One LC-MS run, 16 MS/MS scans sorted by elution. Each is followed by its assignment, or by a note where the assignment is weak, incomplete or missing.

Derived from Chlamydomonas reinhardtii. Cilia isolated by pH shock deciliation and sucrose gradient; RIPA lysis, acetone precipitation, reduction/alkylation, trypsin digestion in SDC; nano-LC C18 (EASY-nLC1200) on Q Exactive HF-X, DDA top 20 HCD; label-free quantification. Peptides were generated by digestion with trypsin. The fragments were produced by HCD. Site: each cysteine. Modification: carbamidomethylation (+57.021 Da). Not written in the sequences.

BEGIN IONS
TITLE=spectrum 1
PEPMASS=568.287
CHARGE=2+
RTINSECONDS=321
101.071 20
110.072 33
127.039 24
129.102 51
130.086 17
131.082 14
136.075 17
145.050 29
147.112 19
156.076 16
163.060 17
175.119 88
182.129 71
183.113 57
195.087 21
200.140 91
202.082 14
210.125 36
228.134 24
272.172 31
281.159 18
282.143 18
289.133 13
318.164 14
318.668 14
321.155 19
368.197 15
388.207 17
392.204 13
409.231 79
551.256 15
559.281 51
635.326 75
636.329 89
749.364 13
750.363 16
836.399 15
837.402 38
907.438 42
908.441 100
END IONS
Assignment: QVASNPEPHR at M+1
Confidence: almost certain
Chemical formula: C47H75N17O16
Calculated monoisotopic mass: 1133.5578 Da
Share of listed intensity explained: 63%
Order taken from the database: Q1-V2, P6-E7, P8-H9
Fragment annotation:
mz,ion
101.071,a1
110.072,imm(H)
175.119,y1
200.140,a2
202.082,int(SN)
210.125,b2-H2O
228.134,b2
281.159,b3-H2O
282.143,b3-NH3
318.164,y5^2
318.668,y5^2 isotope
368.197,b4-H2O
392.204,y3-NH3
409.231,y3
635.326,y5
636.329,y5 isotope
749.364,y6
750.363,y6 isotope
836.399,y7
837.402,y7 isotope
907.438,y8
908.441,y8 isotope

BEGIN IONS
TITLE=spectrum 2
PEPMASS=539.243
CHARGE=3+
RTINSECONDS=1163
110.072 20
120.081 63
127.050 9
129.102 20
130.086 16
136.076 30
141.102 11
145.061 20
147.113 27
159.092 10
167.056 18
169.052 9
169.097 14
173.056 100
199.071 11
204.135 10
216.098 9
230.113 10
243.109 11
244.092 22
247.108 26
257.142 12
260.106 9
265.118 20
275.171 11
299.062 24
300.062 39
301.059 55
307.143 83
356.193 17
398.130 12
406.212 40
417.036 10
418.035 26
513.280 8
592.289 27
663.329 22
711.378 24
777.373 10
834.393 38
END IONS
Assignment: EYFMNHWHGHAGK at M+2
Confidence: about even
Fragment annotation:
mz,ion
110.072,imm(H)
120.081,imm(F)
129.102,y1-H2O
130.086,y1-NH3
136.076,imm(Y)
147.113,y1
159.092,imm(W)
204.135,y2
265.118,a2
275.171,y3

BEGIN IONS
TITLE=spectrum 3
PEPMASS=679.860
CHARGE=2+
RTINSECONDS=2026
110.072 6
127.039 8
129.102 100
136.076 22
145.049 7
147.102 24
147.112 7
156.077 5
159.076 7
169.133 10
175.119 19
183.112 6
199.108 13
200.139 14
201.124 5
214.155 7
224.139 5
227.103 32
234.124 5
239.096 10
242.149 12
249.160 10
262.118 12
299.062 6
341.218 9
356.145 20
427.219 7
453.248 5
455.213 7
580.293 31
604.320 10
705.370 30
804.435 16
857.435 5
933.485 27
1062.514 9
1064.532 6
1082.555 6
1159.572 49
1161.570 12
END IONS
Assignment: AKPEEVTMALNR
Confidence: almost certain
Chemical formula: C57H99N17O19S
Calculated monoisotopic mass: 1357.7024 Da
Share of listed intensity explained: 40%
Peptide ends: one end was not made by the enzyme
Order taken from the database: A1-K2, M8-N11
Fragment annotation:
mz,ion
175.119,y1
183.112,b2-NH3
200.139,b2
356.145,int(PEE)
455.213,int(PEEV)
580.293,y10^2
604.320,y5
705.370,y6
804.435,y7
933.485,y8
1062.514,y9
1159.572,y10

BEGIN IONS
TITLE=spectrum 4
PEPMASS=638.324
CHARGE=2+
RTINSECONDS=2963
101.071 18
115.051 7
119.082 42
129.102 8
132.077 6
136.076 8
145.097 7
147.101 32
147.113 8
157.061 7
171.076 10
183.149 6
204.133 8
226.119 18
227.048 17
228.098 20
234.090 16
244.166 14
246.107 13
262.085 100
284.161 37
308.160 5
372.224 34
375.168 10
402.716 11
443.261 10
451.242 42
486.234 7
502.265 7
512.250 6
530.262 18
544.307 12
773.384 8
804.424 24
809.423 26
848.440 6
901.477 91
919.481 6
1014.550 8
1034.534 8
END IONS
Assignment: TCLPPYTAPAGK
Confidence: almost certain
Chemical formula: C57H90N14O17S
Calculated monoisotopic mass: 1274.6329 Da
Share of listed intensity explained: 57%
Order taken from the database: T1-C2, P5-Y6, P9-A10
Fragment annotation:
mz,ion
129.102,y1-H2O
136.076,imm(Y)
147.113,y1
204.133,y2
226.119,int(PAG)
234.090,a2
262.085,b2
372.224,y4
375.168,b3
402.716,y8^2
443.261,y5
451.242,y9^2
530.262,int(PPYTA)
544.307,y6
804.424,y8
901.477,y9

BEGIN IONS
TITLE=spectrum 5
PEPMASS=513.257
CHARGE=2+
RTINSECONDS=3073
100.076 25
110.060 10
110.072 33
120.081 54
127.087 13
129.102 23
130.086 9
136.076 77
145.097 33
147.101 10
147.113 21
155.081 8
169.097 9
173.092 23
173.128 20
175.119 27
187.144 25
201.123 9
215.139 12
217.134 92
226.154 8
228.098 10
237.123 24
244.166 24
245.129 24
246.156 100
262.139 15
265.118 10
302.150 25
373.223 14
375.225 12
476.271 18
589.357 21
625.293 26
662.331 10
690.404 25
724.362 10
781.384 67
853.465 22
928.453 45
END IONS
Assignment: PFGVTYDAR
Confidence: almost certain
Chemical formula: C47H68N12O14
Calculated monoisotopic mass: 1024.4978 Da
Share of listed intensity explained: 59%
Order taken from the database: T5-D7
Fragment annotation:
mz,ion
120.081,imm(F)
136.076,imm(Y)
173.128,int(VT-CO)
175.119,y1
201.123,int(VT)
217.134,a2
237.123,int(TY-CO)
245.129,b2
246.156,y2
265.118,int(TY)
302.150,b3
625.293,y5
724.362,y6
781.384,y7
928.453,y8

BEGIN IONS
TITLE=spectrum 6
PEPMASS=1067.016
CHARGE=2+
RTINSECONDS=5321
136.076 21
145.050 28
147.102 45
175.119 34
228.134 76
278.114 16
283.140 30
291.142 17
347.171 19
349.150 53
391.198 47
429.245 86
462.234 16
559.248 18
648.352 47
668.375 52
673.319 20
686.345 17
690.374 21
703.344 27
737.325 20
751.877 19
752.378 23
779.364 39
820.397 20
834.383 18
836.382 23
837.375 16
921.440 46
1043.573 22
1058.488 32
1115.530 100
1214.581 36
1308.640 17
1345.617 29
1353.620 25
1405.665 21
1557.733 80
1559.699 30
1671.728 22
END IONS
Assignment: GSAVAMGGPPPPQ(deam)AMDPAAPANK
Confidence: about even
Fragment annotation:
mz,ion
429.245,y4
668.375,y7
703.344,y14^2
751.877,y15^2
752.378,y15^2 isotope
1058.488,prec-NH3^2
1308.640,y13
1405.665,y14

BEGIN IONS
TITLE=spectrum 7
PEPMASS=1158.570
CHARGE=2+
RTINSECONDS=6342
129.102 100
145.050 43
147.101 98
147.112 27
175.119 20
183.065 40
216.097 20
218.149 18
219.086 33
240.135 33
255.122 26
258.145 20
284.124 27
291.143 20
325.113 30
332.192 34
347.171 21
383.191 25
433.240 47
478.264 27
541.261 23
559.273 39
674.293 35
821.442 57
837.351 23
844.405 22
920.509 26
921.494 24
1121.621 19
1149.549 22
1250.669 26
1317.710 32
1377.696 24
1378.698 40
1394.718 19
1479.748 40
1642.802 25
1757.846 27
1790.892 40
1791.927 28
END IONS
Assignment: ATEKEDYTGAESIVSSTLTNAK at M+1
Confidence: highly likely
Chemical formula: C97H159N25O40
Calculated monoisotopic mass: 2314.1176 Da
Share of listed intensity explained: 42%
Order taken from the database: A1-E5, G9-I13, S15-L18
Fragment annotation:
mz,ion
129.102,y1-H2O
147.112,y1
218.149,y2
284.124,b3-H2O
332.192,y3
433.240,y4
541.261,b5-H2O
559.273,b5
674.293,b6
821.442,y8
837.351,b7
920.509,y9
1149.549,prec-NH3^2
1377.696,y14
1378.698,y14 isotope

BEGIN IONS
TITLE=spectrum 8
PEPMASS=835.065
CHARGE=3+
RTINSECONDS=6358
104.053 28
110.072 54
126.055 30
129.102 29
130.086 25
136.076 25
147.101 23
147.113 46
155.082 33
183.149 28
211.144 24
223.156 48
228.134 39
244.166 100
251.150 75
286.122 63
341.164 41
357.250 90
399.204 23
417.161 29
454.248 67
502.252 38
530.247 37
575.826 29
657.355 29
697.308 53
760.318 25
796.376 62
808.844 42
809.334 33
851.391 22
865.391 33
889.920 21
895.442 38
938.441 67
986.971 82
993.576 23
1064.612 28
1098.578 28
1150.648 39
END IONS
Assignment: GPMMLPPPGEMVGGGHGGGGGGGSNIPK at M+1
Confidence: highly likely
Chemical formula: C105H168N32O33S3
Calculated monoisotopic mass: 2501.1614 Da
Share of listed intensity explained: 50%
Order taken from the database: G1-P2, P8-N25
Fragment annotation:
mz,ion
104.053,imm(M)
110.072,imm(H)
129.102,y1-H2O
130.086,y1-NH3
147.113,y1
155.082,b2
183.149,int(LP-CO)
211.144,int(LP)
228.134,int(NI)
244.166,y2
286.122,b3
357.250,y3
417.161,b4
502.252,a5
530.247,b5
889.920,y21^2
938.441,y22^2
986.971,y23^2

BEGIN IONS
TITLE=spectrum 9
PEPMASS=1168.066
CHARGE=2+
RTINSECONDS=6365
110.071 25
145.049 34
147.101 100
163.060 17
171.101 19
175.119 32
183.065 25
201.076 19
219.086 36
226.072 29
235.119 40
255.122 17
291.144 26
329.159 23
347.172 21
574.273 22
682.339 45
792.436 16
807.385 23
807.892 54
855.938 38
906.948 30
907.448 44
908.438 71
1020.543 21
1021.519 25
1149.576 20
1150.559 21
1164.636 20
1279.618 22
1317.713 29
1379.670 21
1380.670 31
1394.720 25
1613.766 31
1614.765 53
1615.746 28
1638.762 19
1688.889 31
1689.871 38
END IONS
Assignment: IYDSLEPHTEQLPEPWHSR at M+1
Confidence: highly likely
Chemical formula: C105H152N28O33
Calculated monoisotopic mass: 2333.1077 Da
Share of listed intensity explained: 35%
Order taken from the database: I1-E6, P7-H8, T9-E10, P13-E14, P15-S18
Fragment annotation:
mz,ion
110.071,imm(H)
175.119,y1
682.339,y5
807.385,y13^2
807.892,y13^2 isotope
908.438,y7
1021.519,y8
1149.576,y9
1379.670,y11
1380.670,y11 isotope
1613.766,y13
1614.765,y13 isotope

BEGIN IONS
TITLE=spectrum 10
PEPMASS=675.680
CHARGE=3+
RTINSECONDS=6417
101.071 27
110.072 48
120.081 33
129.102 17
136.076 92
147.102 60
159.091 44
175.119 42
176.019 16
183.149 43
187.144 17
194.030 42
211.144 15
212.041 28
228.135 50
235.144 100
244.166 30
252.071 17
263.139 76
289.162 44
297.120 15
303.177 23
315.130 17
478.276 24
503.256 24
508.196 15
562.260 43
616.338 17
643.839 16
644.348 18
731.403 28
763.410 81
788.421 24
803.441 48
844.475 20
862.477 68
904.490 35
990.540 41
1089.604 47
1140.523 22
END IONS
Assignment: GASSDAALAHNAAVLLSADNR at M+1
Confidence: about even
Fragment annotation:
mz,ion
101.071,a2
110.072,imm(H)
175.119,y1
289.162,y2
562.260,y5
788.421,y7

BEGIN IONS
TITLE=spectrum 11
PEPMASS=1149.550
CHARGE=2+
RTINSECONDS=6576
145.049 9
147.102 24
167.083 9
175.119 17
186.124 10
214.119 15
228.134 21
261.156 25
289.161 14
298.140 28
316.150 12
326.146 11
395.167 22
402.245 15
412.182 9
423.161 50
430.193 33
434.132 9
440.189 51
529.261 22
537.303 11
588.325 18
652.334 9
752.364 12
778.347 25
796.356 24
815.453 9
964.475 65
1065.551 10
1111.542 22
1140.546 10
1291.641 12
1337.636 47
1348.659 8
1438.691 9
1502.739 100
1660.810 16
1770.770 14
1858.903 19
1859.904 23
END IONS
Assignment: PGGGGNPTGTPGGPESYNLWLNR
Confidence: almost certain
Chemical formula: C100H148N30O33
Calculated monoisotopic mass: 2297.0825 Da
Share of listed intensity explained: 52%
Order taken from the database: P1-G5, P7-T8, G9-T10, P11-G12, P14-E15, S16-Y17, N18-L19
Fragment annotation:
mz,ion
175.119,y1
228.134,int(NL)
289.161,y2
326.146,b5
402.245,y3
423.161,b6-NH3
440.189,b6
588.325,y4
778.347,b10-H2O
796.356,b10
815.453,y6
1065.551,y8
1140.546,prec-H2O^2
1291.641,y10
1348.659,y11
1502.739,y13
1660.810,y15
1858.903,y17
1859.904,y17 isotope

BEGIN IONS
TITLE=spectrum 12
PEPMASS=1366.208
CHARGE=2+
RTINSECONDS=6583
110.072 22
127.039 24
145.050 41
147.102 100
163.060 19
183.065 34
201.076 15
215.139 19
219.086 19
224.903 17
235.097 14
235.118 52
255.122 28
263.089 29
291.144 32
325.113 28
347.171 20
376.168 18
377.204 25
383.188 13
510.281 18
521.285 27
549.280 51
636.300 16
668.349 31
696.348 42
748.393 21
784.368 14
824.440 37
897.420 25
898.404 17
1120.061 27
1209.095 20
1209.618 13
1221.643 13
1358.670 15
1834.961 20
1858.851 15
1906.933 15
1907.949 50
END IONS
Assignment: LSNPHFKPEVAAQ(deam)TTLVNFCVTEK
Confidence: about even
Runners-up: LSNPHFKPEVAAQTTLVNFCVTEK at M+1, about even
A deamidated peptide is hard to tell from a heavier isotope of the unmodified one.
Fragment annotation, assuming the first:
mz,ion
110.072,imm(H)
377.204,y3
510.281,int(PHFK)
521.285,a5
549.280,b5
636.300,y5
668.349,a6
696.348,b6
824.440,b7
897.420,y7
1120.061,b20-NH3^2
1209.095,y21^2
1834.961,b17
1907.949,y17

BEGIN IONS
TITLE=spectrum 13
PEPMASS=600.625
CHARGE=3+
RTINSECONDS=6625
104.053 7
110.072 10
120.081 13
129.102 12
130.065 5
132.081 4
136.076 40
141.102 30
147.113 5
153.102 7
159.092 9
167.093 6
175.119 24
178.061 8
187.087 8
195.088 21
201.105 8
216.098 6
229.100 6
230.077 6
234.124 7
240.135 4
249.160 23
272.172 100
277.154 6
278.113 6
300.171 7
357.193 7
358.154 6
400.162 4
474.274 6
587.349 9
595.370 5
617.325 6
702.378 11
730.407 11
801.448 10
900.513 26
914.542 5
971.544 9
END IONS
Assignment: no reliable match

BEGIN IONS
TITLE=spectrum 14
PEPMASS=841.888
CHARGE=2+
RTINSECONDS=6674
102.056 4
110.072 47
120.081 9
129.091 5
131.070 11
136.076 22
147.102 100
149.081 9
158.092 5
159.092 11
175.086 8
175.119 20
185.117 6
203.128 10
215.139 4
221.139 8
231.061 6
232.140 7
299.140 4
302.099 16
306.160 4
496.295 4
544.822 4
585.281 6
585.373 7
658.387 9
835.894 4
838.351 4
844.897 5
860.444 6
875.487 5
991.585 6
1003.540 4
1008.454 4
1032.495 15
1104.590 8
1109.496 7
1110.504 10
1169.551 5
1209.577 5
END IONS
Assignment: GTEWVTAVCFSPDGR at M+1
Confidence: more likely than not
Fragment annotation:
mz,ion
102.056,imm(E)
120.081,imm(F)
158.092,y1-NH3
159.092,imm(W)
175.119,y1
232.140,y2
838.351,y7
1008.454,y9
1109.496,y10
1110.504,y10 isotope

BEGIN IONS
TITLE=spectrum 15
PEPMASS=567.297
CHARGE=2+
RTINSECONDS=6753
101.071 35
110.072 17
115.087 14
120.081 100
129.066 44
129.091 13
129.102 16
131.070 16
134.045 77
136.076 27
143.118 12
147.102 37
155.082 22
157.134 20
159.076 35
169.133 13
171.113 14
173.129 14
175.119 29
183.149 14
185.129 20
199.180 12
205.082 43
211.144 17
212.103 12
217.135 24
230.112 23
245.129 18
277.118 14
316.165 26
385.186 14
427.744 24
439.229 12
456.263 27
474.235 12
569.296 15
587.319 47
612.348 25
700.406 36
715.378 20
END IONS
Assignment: LPFASALATGAD
Confidence: more likely than not
Fragment annotation:
mz,ion
120.081,imm(F)
134.045,y1
183.149,a2
205.082,y2
211.144,b2
212.103,int(ASA-H2O)
230.112,int(ASA)
316.165,int(PFA)
474.235,int(PFASA)
587.319,b6
700.406,b7

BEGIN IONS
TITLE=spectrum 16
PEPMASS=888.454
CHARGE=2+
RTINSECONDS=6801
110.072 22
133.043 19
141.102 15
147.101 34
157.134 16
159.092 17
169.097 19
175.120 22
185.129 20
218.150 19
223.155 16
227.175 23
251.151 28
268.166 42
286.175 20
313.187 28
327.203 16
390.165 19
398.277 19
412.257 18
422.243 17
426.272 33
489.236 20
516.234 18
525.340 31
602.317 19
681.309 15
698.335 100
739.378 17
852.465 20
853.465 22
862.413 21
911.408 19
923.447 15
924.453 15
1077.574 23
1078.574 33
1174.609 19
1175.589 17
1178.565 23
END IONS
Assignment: HLPYEVLPGAPPINEE at M+1
Confidence: more likely than not
Fragment annotation:
mz,ion
110.072,imm(H)
223.155,a2
251.151,b2
268.166,int(LPG)
390.165,int(PYE)
422.243,int(PPIN)
489.236,int(PYEV)
602.317,int(PYEVL)
681.309,y6-NH3
698.335,y6
739.378,b6
852.465,b7
853.465,b7 isotope
923.447,y9
924.453,y9 isotope
1077.574,b10
1078.574,b10 isotope